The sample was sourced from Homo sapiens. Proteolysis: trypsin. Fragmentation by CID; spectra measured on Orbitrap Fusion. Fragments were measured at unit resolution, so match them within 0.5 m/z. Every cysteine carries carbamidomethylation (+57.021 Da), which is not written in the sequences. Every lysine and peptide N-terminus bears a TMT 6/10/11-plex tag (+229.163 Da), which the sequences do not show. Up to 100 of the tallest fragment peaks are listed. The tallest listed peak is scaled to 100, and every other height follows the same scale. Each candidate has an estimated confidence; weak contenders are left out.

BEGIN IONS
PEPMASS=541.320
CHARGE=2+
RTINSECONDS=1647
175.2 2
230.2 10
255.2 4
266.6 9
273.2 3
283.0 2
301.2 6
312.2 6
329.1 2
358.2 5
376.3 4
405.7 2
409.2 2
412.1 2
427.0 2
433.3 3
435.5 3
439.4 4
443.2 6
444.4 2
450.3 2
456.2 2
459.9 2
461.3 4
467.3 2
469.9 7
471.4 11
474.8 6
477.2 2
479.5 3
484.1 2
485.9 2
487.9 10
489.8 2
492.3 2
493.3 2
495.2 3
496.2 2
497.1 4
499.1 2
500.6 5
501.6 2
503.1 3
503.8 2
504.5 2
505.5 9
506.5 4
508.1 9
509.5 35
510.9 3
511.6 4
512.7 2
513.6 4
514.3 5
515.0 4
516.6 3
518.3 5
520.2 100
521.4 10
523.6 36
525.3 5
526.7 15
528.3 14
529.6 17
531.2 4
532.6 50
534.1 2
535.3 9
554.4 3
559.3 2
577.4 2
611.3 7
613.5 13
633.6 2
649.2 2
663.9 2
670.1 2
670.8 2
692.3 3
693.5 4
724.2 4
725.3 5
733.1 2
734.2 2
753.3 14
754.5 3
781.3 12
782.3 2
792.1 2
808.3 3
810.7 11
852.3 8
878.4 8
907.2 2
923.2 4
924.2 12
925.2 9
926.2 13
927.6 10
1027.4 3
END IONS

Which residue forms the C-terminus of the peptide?
That is arginine (R).

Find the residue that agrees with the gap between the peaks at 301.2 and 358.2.
The step is 57.0; glycine (G) has residue mass 57.0 and matches it.

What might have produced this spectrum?
AGLGPQGPR [0.99]

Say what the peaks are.
175.2 (y1), 255.2 (y2-NH3), 273.2 (a1), 301.2 (b1), 312.2 (y3-NH3), 329.1 (y3), 358.2 (b2), 471.4 (b3), 528.3 (b4), 532.6 (prec-H2O^2), 554.4 (y5), 611.3 (y6), 753.3 (b6), 781.3 (y8), 782.3 (y8 isotope), 810.7 (b7)

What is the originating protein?
Neurogenic locus notch homolog protein 3 (NOTCH3, Q9UM47), residues 2070 to 2078.